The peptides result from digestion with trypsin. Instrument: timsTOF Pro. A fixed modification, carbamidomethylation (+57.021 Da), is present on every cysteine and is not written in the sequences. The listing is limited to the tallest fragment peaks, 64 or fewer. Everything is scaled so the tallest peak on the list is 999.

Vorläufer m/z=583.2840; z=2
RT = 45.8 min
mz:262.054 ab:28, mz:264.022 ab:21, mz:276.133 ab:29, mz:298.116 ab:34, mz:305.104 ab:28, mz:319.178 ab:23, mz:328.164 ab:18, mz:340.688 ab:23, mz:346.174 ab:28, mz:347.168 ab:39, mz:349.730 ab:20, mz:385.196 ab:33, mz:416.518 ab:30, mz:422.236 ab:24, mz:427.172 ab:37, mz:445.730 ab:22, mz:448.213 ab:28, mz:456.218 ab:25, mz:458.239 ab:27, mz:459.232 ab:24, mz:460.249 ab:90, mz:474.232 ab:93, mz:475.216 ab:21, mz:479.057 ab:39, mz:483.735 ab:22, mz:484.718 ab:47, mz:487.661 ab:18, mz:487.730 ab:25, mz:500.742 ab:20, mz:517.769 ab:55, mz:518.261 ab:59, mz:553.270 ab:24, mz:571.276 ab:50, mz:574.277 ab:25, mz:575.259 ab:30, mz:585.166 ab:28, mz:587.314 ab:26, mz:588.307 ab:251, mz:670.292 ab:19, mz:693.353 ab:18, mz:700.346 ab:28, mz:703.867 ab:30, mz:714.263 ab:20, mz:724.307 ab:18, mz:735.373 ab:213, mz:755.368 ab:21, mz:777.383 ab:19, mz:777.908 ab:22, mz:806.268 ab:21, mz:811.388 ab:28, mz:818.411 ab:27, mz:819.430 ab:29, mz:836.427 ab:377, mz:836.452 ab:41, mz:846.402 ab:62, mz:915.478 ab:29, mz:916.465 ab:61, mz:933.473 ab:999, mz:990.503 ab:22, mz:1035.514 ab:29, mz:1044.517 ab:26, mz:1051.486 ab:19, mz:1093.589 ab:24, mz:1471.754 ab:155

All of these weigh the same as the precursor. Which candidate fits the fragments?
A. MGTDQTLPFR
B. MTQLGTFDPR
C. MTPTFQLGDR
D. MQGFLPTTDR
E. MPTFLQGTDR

Option C.

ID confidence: 99%
Peak annotations:
276.133 int FQ
328.164 int PTF-H2O
346.174 int PTF
347.168 y3
458.239 y8-H2O(2+)
460.249 y4
474.232 int PTFQ
517.769 y9(2+)
571.276 y5-NH3
574.277 precursor-H2O(2+)
587.314 int PTFQL
588.307 y5
735.373 y6
818.411 y7-H2O
836.427 y7
933.473 y8